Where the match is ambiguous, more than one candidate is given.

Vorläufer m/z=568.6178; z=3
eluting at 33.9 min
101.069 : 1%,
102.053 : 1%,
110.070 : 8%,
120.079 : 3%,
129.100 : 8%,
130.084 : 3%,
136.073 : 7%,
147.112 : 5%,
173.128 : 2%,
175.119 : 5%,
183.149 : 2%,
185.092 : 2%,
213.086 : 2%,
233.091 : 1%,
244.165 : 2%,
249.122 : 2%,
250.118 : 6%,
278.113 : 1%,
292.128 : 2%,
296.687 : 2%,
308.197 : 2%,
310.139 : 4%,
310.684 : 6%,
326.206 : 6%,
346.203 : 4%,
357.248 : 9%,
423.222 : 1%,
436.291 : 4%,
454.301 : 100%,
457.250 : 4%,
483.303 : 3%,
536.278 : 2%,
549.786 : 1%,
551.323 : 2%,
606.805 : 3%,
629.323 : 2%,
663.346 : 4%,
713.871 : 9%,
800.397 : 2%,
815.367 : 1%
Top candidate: NYTLNQANRPEVER (probable)
Modified residues: none; Molecular formula: C71H114N24O25; Intensity explained: 17%; Bonds covered: 6 of 13; Residues whose order the peaks leave open: N1-Y2, Q6-R9, P10-E13
Labelled peaks: immonium Q = 101.07, immonium E = 102.05, immonium Y = 136.07, y1 = 175.12, a2 = 250.12, b2 = 278.11, y9^2 = 549.79, y10^2 = 606.81, y5 = 629.32, y11^2 = 663.35, y12^2 = 713.87

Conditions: The biological material was derived from Drosophila melanogaster. The digesting enzyme was trypsin. Mass spectrometer: Q Exactive. Fragmentation method: HCD.